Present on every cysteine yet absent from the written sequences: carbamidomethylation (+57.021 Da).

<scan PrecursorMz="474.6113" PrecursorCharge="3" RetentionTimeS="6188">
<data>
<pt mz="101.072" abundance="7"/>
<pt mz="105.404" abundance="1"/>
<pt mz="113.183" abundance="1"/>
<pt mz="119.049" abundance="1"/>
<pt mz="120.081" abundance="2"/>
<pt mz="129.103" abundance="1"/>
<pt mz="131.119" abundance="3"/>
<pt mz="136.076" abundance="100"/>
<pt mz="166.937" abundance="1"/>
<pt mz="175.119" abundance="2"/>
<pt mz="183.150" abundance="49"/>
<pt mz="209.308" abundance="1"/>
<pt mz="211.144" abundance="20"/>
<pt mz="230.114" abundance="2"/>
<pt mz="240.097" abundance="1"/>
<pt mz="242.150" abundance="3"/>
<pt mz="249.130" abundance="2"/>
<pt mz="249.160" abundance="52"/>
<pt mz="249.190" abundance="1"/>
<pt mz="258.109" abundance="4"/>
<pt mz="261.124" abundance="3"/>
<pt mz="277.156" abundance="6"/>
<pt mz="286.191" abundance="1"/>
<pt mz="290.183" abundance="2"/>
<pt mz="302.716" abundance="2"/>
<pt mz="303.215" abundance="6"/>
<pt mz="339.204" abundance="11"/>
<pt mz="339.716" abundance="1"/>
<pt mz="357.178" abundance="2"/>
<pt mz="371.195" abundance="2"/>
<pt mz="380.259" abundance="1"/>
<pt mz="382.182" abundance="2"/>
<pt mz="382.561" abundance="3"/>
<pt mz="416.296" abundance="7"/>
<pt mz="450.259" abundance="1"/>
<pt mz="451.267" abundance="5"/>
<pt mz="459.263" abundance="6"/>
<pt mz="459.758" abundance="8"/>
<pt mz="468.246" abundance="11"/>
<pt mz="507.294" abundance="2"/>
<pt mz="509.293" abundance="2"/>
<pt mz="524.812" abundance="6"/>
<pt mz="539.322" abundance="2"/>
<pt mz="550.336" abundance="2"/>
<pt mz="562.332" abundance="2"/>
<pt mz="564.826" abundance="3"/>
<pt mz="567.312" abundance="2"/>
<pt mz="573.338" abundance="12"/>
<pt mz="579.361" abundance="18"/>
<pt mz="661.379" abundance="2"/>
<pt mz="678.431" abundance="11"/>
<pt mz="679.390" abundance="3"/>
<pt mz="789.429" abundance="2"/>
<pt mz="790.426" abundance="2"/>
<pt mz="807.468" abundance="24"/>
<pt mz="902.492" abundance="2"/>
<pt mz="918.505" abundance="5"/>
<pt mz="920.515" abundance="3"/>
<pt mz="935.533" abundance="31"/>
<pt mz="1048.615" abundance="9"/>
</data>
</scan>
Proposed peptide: LYPLQEVYIRK - very high, 99%
Molecular formula: C68H108N16O17
Theoretical neutral mass: 1420.8078 Da
Mass error: +3.0 ppm
Matched intensity: 90%
Bonds covered: 8 of 10
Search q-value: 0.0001
Source protein: Small ribosomal subunit protein eS1 (rps-3A, P48154)
Residues the ladder does not order: L1-Y2, R10-K11
Peak identities:
immonium Q	101.072
y1-18	129.103
immonium Y	136.076
internal-PL-28	183.150
internal-PL	211.144
internal-QE-28	230.114
internal-QE-18	240.097
internal-LQ	242.150
a2	249.160
internal-QE	258.109
internal-YP	261.124
b2	277.156
y2-17	286.191
y4(2+)	290.183
y2	303.215
internal-PLQ	339.204
y5(2+)	339.716
internal-QEV	357.178
internal-LQE	371.195
y9(3+)	382.561
y3	416.296
y7-18(2+)	459.263
y7-17(2+)	459.758
internal-PLQE	468.246
y8(2+)	524.812
y4-17	562.332
y9-17(2+)	564.826
internal-PLQEV	567.312
y9(2+)	573.338
y4	579.361
y5	678.431
y6	807.468
y7-17	918.505
y7	935.533
y8	1048.615

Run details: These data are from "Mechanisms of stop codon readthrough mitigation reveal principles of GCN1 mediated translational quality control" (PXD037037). Species in the dataset: Caenorhabditis elegans and Homo sapiens. For digestion, trypsin was used. The instrument in this experiment was Q Exactive HF; ions were fragmented by HCD.